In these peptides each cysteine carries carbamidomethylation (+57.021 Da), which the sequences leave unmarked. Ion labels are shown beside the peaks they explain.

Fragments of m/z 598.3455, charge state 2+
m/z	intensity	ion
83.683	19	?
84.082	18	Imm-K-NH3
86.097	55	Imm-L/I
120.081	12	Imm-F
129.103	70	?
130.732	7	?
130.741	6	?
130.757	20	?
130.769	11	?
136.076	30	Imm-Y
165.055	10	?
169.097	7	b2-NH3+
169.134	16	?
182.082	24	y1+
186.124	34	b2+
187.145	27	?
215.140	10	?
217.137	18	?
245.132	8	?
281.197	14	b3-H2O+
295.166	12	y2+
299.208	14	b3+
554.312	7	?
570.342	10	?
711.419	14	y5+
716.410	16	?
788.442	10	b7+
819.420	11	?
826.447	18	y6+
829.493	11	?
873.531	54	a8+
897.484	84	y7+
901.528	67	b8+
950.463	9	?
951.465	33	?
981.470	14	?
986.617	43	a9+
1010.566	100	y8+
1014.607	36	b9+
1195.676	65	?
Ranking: {"GKIADRFLLY": "99%"}
Elemental formula: C57H90N14O14
Matched intensity: 62%
Bonds covered: 7 of 9
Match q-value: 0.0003
Protein: LIM domain transcription factor LMO4 (LMO4, P61968)
Species: Homo sapiens
Precursor neutral mass: 1194.676 Da
Stretches of unproven order: G1-K2, R6-F7

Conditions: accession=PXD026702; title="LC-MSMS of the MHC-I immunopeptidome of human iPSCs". The sample derives from Homo sapiens. Data were acquired on peptides that had not been treated with a protease. For these measurements the instrument was Q Exactive HF.